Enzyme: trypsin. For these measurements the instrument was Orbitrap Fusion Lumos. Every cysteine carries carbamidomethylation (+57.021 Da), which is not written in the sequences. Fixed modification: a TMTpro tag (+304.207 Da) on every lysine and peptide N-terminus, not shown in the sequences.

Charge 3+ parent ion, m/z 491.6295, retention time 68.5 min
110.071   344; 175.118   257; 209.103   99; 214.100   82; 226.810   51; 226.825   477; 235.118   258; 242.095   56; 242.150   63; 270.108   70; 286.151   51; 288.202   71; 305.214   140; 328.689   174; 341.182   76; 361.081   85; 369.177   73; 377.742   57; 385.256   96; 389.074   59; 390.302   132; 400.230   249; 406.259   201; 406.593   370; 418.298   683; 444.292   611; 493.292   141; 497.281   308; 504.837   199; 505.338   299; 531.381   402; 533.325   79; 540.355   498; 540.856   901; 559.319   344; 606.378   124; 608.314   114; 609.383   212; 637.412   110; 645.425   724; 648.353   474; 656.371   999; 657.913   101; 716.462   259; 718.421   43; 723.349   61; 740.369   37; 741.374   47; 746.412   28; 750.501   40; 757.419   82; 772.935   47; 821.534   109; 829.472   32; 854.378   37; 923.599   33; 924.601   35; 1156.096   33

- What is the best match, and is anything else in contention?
  LLNATPN[Deamidated]GVIR, probability 99%

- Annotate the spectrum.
  175.118 y1+, 288.202 y2+, 444.292 y4+, 559.319 y5+, 656.371 y6+, 328.689 y6++, 757.419 y7+, 418.298 b1+, 531.381 b2+, 645.425 b3+, 716.462 b4+, 390.302 a1+, 270.108 internal PN[Deamidated]G, 369.177 internal PN[Deamidated]GV, 305.214 intact tag

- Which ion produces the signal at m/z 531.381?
  At m/z 531.381 the ion is b2+, which denotes the first 2 residues (LL), charge 1+.

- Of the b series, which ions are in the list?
  b1, b2, b3 and b4.

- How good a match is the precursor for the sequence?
  Computed m/z 491.6300, giving -1.1 ppm error.